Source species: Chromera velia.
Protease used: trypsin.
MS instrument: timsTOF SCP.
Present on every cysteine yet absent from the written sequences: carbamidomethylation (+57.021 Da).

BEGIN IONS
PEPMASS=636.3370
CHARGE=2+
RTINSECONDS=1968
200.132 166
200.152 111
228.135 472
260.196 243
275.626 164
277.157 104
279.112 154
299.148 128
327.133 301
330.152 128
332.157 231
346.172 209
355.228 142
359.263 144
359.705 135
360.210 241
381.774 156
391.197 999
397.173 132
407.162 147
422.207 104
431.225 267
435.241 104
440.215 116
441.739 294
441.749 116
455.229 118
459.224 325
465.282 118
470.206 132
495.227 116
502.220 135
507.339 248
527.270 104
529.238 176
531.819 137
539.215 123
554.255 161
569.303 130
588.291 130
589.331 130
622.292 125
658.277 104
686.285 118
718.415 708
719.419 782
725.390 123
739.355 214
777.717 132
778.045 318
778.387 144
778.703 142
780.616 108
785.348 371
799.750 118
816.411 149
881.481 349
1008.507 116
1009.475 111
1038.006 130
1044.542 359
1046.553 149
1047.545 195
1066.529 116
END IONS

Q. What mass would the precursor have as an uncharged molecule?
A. Take the m/z, subtract 1.00728, multiply what remains by 2, and you get 1270.659 Da.

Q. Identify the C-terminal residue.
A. L/I, that is, leucine or isoleucine.

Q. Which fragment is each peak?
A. y2 260.196, y3 359.263, y6 718.415, y6++ 359.705, y7 881.481, y8 1044.542, b2 228.135, b3 391.197, b4 554.255, int(IYY) 440.215, int(PDFV) 459.224, int(YYPD) 539.215

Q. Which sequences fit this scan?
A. NIYYPDFVKL
Conf.: 0.98

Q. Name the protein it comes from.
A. photosystem I (psaB, D9IXI4), residues 881 to 890.

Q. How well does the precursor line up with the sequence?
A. Since the calculated m/z is 636.3372, the error works out to -0.3 ppm.

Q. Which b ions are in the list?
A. b2, b3 and b4.